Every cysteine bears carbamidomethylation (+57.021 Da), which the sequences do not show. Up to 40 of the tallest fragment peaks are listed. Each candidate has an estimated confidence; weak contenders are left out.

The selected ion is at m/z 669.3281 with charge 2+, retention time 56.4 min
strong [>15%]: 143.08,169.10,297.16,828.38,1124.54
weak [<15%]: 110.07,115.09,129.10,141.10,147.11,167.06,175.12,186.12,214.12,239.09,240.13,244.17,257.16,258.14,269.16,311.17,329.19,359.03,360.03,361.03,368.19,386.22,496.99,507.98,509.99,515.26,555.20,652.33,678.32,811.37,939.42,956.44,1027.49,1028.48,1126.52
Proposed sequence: (carb)-VAPAQPSEEGPGR
Match confidence: 99%
Monoisotopic mass: 1336.6371 Da
Explained intensity: 79%
Cleavages seen: 9 of 12
From protein: Eukaryotic translation initiation factor 4B (EIF4B, P23588)
Location: 512-524
Measured neutral mass: 1336.642 Da
Stretches of unproven order: P6-E8, P11-G12
Fragment matches: 115.09: a1; 141.10: AP-CO internal; 143.08: b1; 169.10: AP internal; 175.12: y1; 186.12: a2; 214.12: b2; 240.13: APA internal; 297.16: PAQ internal; 311.17: b3; 329.19: y3; 368.19: APAQ internal; 386.22: y4; 515.26: y5; 811.37: y8-NH3; 828.38: y8; 939.42: y9-NH3; 956.44: y9; 1027.49: y10; 1124.54: y11

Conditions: Sample: Homo sapiens. The digesting enzyme was trypsin. Precursor fragmentation: HCD.